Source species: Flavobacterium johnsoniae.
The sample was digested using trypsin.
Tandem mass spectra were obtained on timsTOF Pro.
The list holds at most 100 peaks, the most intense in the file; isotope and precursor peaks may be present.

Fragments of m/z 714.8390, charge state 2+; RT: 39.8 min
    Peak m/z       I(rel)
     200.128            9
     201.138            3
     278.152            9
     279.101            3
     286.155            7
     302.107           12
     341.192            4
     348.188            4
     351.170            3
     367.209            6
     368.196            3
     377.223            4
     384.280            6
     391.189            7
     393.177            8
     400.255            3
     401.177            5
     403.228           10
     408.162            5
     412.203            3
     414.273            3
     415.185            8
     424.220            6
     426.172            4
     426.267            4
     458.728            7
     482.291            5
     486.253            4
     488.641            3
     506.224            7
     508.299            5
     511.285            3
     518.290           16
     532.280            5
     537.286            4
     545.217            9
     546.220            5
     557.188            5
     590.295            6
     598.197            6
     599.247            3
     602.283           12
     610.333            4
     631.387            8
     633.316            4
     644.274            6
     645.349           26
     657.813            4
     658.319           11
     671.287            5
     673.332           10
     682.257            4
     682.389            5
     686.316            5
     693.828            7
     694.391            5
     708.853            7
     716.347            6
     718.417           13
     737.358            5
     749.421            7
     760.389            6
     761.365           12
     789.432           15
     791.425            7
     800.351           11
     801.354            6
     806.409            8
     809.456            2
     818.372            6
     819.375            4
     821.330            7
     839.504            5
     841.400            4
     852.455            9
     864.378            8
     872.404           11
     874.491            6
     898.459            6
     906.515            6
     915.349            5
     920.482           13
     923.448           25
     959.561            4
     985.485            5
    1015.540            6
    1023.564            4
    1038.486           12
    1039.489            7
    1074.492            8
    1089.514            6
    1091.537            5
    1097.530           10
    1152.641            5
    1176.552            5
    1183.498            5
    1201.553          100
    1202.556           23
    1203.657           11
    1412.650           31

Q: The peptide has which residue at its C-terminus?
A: R, arginine.

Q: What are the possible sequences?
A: NIYDYDLEDLR (prob. 99%)

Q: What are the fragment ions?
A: 403.228 (y3), 506.224 (b4), 532.280 (y4), 557.188 (YDYD internal), 645.349 (y5), 657.813 (y10^2+), 760.389 (y6), 923.448 (y7), 1038.486 (y8), 1039.489 (y8 isotope), 1201.553 (y9), 1202.556 (y9 isotope)

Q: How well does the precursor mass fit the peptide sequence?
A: Taking 714.8357 as the calculated m/z, the error equals +4.6 ppm.